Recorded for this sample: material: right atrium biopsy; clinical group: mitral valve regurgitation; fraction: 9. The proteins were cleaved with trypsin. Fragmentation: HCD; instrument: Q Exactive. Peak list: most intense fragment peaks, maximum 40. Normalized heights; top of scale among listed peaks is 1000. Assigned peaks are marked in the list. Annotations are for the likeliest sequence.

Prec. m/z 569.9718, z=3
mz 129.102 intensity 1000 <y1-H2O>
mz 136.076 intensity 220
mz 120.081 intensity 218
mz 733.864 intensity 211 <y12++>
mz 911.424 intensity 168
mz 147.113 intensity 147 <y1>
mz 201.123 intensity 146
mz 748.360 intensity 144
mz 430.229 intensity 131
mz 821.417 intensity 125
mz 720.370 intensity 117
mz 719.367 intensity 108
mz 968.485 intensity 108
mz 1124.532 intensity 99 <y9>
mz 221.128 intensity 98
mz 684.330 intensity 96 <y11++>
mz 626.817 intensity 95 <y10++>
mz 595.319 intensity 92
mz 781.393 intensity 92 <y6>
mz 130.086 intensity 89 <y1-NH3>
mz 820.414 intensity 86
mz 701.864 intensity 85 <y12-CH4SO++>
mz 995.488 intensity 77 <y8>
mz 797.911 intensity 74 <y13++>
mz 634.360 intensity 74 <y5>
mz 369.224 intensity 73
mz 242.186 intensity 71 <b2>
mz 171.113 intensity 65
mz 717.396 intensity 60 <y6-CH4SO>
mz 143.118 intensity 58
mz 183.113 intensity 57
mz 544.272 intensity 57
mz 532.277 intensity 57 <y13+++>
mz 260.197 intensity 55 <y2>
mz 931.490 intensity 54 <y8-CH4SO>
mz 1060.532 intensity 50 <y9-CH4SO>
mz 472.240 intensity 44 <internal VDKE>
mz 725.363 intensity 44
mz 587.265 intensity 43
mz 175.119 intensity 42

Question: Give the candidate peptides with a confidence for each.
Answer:
#1 LKVDKEDVM[+15.9949]TC[+57.0215]LIK 99%